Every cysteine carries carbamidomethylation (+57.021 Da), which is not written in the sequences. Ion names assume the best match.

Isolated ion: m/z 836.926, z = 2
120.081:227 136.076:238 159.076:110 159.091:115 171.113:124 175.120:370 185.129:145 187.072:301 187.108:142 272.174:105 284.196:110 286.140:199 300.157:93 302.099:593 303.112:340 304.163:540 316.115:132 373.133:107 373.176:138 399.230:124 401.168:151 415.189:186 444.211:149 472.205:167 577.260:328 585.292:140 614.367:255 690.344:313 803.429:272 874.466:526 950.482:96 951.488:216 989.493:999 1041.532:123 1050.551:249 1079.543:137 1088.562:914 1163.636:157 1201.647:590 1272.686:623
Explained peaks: 159.076 = a2, 171.113 = int(VA), 175.120 = y1, 185.129 = int(AL), 187.072 = b2, 284.196 = int(VAL), 286.140 = int(DVA), 300.157 = int(DAL), 302.099 = b3, 304.163 = y2, 316.115 = int(ADE), 373.176 = a4, 401.168 = b4, 444.211 = a5, 472.205 = b5, 577.260 = y5, 585.292 = b6, 690.344 = y6, 803.429 = y7, 874.466 = y8, 989.493 = y9, 1088.562 = y10, 1201.647 = y11, 1272.686 = y12
Candidate sequences:
1. GEDVALVDALLSADER, 0.99
Modified residues: none; Chemical formula: C70H117N19O28; Monoisotopic mass: 1671.8315 Da; Bonds covered: 12 of 15; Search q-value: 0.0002; Precursor neutral mass: 1671.837 Da

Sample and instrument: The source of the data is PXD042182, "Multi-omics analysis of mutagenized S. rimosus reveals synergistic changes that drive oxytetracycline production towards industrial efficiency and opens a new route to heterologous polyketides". Sampled organism(s): Streptomyces rimosus subsp. rimosus. Conditions of this sample: material: cells. enzyme=trypsin. Instrument = Q Exactive HF. The peak lists were processed by MaxQuant, which moves fragments of known charge to their 1+ m/z.